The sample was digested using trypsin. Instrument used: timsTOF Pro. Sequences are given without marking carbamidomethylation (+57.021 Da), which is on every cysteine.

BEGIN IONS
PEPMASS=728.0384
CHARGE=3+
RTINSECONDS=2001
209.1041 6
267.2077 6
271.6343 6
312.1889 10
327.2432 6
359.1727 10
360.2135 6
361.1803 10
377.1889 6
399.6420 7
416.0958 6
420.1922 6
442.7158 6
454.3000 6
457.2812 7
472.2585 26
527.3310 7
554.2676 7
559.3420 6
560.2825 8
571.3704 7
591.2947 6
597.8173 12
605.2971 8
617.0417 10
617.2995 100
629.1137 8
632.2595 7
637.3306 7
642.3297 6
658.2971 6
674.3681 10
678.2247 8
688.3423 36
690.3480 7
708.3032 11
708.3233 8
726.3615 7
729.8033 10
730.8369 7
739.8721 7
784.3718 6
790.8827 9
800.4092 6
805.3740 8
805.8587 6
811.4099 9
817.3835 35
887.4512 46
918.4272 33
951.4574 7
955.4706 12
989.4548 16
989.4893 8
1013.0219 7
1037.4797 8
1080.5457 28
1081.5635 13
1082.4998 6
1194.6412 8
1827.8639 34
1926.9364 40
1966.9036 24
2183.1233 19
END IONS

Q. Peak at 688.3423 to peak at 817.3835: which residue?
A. The gap amounts to 129.0412; the matching residue is glutamate (E) at residue mass 129.0426.

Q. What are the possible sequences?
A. AALVVMQHETLATEAGQAADR, 0.99

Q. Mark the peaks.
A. 271.6343 -> y5-H2O++ | 359.1727 -> int VMQ | 361.1803 -> y3 | 454.3000 -> b5 | 560.2825 -> y5 | 617.2995 -> y6 | 658.2971 -> y13-NH3++ | 674.3681 -> b13-H2O++ | 688.3423 -> y7 | 726.3615 -> y14-H2O++ | 790.8827 -> y15-NH3++ | 817.3835 -> y8 | 918.4272 -> y9 | 955.4706 -> y18-NH3++ | 989.4548 -> y10 | 1080.5457 -> b10 | 1827.8639 -> y17 | 1926.9364 -> y18